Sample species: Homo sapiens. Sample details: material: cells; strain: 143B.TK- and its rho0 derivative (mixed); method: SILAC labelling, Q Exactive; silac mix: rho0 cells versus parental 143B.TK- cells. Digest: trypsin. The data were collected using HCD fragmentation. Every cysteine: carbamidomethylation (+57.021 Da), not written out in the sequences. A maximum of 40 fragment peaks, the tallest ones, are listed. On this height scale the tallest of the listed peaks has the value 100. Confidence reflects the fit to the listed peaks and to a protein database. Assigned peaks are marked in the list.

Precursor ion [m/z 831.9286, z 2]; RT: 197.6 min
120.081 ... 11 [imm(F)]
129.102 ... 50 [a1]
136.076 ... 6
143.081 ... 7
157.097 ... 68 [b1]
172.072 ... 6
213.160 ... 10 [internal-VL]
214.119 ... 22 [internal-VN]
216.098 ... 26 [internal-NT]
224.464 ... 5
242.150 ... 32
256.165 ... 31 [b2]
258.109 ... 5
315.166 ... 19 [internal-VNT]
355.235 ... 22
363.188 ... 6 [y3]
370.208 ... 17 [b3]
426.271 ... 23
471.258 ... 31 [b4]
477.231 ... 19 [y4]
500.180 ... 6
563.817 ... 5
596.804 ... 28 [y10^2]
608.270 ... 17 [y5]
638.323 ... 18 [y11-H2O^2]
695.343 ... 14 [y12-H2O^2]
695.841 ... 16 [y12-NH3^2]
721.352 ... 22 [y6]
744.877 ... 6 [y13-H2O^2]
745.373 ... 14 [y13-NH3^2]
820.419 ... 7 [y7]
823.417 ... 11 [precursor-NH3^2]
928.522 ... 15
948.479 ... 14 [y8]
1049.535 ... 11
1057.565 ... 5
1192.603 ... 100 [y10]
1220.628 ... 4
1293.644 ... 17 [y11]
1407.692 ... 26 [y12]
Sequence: [Carbamyl]-IVNTPFQVLMNSEK
Confidence: near certain, 99%
PTMs: carbamylation on the N-terminus
Formula: C73H119N19O23S
Bonds covered: 10 of 13
Source protein: Transmembrane 9 superfamily member 4 (TM9SF4, Q92544)
Organism: Homo sapiens
Precursor neutral mass: 1661.843 Da
Order not shown by the fragments: P5-F6, S12-K14